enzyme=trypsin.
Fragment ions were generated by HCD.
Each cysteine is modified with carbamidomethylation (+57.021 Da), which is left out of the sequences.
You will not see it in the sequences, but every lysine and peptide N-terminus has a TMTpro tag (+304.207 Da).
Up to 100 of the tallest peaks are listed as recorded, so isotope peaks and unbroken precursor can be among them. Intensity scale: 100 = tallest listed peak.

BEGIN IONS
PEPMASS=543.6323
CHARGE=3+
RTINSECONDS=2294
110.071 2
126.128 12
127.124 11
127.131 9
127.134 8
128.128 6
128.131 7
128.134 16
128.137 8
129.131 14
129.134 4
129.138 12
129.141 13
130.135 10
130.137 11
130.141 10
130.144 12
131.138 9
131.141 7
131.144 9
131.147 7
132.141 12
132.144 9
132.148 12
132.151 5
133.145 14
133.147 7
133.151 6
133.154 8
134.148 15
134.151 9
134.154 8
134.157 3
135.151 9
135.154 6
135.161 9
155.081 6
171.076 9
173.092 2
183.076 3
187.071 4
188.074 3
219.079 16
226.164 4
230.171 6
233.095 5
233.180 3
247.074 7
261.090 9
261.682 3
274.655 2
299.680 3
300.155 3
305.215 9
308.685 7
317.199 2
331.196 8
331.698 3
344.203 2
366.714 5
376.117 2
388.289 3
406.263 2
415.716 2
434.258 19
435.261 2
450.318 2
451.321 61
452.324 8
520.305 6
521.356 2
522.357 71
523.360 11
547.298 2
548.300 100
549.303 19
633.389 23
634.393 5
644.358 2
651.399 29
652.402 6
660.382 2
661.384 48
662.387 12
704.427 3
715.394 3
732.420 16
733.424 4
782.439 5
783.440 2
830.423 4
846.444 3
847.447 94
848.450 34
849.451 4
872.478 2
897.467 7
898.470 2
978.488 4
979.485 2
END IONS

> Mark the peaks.
y1: 451.321
y1++: 226.164
y2: 522.357
y2++: 261.682
y3: 651.399
y4: 782.439
y5: 897.467
b1: 434.258
b2: 548.300
b3: 661.384
b4: 732.420
b5: 847.447
b6: 978.488
y3-H2O++: 317.199
b3-NH3: 644.358
b4-NH3: 715.394
b5-NH3: 830.423
a1: 406.263
a2: 520.305
a3: 633.389
a4: 704.427
int(AD): 187.071
int(DM-CO): 219.079
int(ME-CO): 233.095
int(DM): 247.074
int(ME): 261.090
int(LAD): 300.155
int(DME): 376.117
intact tag: 305.215
reporter ion: 126.128
reporter ion: 127.124
reporter ion: 127.131
reporter ion: 127.134
reporter ion: 128.128
reporter ion: 128.131
reporter ion: 128.134
reporter ion: 128.137
reporter ion: 129.131
reporter ion: 129.134
reporter ion: 129.138
reporter ion: 129.141
reporter ion: 130.135
reporter ion: 130.137
reporter ion: 130.141
reporter ion: 130.144
reporter ion: 131.138
reporter ion: 131.141
reporter ion: 131.144
reporter ion: 131.147
reporter ion: 132.141
reporter ion: 132.144
reporter ion: 132.148
reporter ion: 132.151
reporter ion: 133.145
reporter ion: 133.147
reporter ion: 133.151
reporter ion: 133.154
reporter ion: 134.148
reporter ion: 134.151
reporter ion: 134.154
reporter ion: 134.157
reporter ion: 135.151
reporter ion: 135.154
reporter ion: 135.161
b1 isotope: 435.261
y1 isotope: 452.324
y2 isotope: 523.360
b2 isotope: 549.303
a3 isotope: 634.393
y3 isotope: 652.402
b3 isotope: 662.387
b4 isotope: 733.424
y4 isotope: 783.440
b5 isotope: 848.450
b5 2nd isotope: 849.451
y5 isotope: 898.470
b6 isotope: 979.485

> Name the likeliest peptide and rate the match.
ENLADMEAK (firm, 99%)

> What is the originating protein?
CAP-Gly domain-containing linker protein 1 (CLIP1, P30622), residues 900 to 908.

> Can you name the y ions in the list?
y1, y2, y3, y4 and y5.

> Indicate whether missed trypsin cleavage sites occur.
No missed cleavages.

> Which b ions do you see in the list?
b1, b2, b3, b4, b5 and b6.